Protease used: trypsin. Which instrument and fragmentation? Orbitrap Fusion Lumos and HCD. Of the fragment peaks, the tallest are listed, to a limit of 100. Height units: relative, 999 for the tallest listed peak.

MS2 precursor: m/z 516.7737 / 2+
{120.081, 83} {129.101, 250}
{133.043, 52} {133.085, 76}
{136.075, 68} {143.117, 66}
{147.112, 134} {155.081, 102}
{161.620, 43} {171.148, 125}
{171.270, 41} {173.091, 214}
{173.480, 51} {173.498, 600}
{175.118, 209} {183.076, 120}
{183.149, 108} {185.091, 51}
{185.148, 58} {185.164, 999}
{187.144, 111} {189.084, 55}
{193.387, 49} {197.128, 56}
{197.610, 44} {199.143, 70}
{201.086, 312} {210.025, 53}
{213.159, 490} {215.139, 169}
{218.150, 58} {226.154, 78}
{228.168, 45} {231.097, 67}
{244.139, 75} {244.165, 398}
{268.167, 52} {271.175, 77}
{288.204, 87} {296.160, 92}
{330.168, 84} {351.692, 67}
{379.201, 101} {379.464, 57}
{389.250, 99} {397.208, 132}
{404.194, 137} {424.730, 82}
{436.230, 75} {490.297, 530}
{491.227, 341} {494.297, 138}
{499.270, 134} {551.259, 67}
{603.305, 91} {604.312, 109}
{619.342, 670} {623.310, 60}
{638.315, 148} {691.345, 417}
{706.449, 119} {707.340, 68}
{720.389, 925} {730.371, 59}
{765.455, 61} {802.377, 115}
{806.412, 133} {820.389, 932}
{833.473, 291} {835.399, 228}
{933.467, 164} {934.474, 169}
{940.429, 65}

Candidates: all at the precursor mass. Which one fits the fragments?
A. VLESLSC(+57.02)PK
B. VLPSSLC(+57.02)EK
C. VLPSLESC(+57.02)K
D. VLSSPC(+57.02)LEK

It's A: VLESLSC(+57.02)PK. Counting the matched b and y ions gives 9 for A, 4 for B, 4 for C and 4 for D.

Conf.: very strong, 99%
Peak identities: 129.10 (y1-H2O+); 133.04 (immonium C(cam)); 147.11 (y1+); 185.16 (a2+); 213.16 (b2+); 226.15 (y2-H2O+); 244.17 (y2+); 404.19 (y3+); 491.23 (y4+); 604.31 (y5+); 691.35 (y6+); 802.38 (y7-H2O+); 820.39 (y7+); 933.47 (y8+); 934.47 (y8+ isotope)